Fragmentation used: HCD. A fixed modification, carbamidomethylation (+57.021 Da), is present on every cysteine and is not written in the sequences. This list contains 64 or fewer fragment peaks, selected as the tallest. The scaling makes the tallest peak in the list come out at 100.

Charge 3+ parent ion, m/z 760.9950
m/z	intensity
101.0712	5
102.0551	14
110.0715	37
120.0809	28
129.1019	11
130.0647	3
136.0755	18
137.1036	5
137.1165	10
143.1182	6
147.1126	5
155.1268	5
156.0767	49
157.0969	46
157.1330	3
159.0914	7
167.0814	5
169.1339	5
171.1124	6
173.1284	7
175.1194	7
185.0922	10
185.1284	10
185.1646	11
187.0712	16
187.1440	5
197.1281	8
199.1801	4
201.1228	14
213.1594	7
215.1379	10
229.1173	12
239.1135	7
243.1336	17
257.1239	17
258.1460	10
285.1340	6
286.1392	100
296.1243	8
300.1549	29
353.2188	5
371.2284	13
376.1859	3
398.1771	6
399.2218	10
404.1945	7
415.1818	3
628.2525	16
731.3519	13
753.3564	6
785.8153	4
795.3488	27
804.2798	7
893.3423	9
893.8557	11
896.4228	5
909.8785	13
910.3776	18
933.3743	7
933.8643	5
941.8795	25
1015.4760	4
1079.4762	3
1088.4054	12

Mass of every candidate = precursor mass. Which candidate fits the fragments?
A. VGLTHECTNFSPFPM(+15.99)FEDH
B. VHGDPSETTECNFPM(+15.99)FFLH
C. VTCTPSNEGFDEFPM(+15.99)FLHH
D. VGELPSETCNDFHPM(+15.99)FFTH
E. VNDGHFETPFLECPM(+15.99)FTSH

The answer is D, VGELPSETCNDFHPM(+15.99)FFTH. A count of matched b and y ions gives 3 for A, 3 for B, 3 for C, 10 for D and 1 for E.

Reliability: very strong, 99%
Labelled peaks: 102.0551 E immonium; 110.0715 H immonium; 120.0809 F immonium; 129.1019 a2; 156.0767 y1; 157.0969 b2; 167.0814 internal PS-H2O; 185.0922 internal PS; 187.0712 internal GE; 215.1379 internal EL-CO; 239.1135 y2-H2O; 243.1336 internal EL; 257.1239 y2; 258.1460 a3; 285.1340 internal FH; 286.1392 b3; 300.1549 internal GEL; 371.2284 a4; 398.1771 y6^2+; 399.2218 b4; 404.1945 y3; 415.1818 internal PSET; 731.3519 y6-CH4SO; 795.3488 y6; 909.8785 y15-CH4SO^2+; 910.3776 y15-CH4SO^2+ isotope; 941.8795 y15^2+; 1015.4760 y8-CH4SO; 1079.4762 y8